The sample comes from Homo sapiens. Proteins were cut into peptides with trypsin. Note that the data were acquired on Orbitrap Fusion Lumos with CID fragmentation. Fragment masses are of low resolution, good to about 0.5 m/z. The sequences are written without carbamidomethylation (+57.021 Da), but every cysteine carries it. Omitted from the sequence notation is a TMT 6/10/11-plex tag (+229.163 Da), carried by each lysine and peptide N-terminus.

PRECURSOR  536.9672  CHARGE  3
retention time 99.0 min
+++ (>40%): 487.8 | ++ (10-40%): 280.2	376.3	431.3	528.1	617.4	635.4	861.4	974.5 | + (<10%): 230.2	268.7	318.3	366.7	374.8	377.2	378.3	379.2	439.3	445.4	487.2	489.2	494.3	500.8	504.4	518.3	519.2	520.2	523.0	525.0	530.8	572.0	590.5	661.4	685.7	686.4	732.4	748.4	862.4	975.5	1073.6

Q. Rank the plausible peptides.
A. {"SLCAAELVCK": "confident, 99%"}

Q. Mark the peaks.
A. 487.8 (b7^2), 861.4 (b6), 431.3 (b6^2), 376.3 (y1), 635.4 (y3), 974.5 (b7), 617.4 (y3-H2O or b9^2), 519.2 (y2-NH3), 318.3 (y3^2), 268.7 (y2^2), 374.8 (y4^2), 366.7 (b5^2), 518.3 (y2-H2O), 862.4 (b6 M+1), 1073.6 (b8), 732.4 (b5), 661.4 (b4), 377.2 (y1 M+1), 975.5 (b7 M+1), 520.2 (y2-NH3 M+1)